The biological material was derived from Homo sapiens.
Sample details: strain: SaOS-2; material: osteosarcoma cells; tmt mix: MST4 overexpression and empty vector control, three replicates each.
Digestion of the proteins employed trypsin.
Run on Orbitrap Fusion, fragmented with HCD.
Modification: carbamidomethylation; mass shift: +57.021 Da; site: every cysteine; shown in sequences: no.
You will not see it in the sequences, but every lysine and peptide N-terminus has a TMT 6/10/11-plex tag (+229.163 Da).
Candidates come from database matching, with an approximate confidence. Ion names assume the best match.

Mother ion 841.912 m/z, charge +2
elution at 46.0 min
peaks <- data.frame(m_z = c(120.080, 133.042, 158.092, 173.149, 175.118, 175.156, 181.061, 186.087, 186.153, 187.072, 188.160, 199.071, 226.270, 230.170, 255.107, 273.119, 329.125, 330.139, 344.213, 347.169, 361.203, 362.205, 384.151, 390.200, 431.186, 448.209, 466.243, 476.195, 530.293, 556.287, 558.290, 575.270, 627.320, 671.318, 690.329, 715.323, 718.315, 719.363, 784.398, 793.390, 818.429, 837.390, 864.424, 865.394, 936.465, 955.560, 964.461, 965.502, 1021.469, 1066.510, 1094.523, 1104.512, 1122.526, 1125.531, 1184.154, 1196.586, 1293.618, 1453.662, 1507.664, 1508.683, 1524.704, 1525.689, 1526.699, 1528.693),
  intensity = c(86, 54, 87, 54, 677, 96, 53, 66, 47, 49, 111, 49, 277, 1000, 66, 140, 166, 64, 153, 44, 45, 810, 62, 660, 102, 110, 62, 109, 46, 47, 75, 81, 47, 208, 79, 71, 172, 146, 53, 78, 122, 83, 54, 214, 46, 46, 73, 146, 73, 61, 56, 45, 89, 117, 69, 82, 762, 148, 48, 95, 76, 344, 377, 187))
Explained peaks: 120.080 immonium F | 133.042 immonium C(cam) | 158.092 y1-NH3 | 175.118 y1 | 230.170 tag ion | 273.119 y2-NH3 | 329.125 int. PAC | 330.139 y3-NH3 | 347.169 y3 | 362.205 a1 | 390.200 b1 | 431.186 y4-NH3 | 448.209 y4 | 476.195 int. PACF | 530.293 a3 | 558.290 b3 | 690.329 a4 | 718.315 b4 | 719.363 y7 | 818.429 y8 | 837.390 a5 | 865.394 b5 | 936.465 a6 | 964.461 b6 | 965.502 y9 | 1021.469 b7 | 1094.523 a8 | 1104.512 b8-H2O | 1122.526 b8 | 1125.531 y10 | 1196.586 y11 | 1293.618 y12 | 1508.683 b12
First choice: CPACFVGTITGDR (near certain, 99%)
Modified residues: only the fixed ones | Chemical formula: C68[13C]4H116N19[15N]O22S2 | Share of listed intensity explained: 68% | Cleavages seen: 11 of 12 | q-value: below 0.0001 | Protein's organism: Homo sapiens | Residues the ladder does not order: G11-D12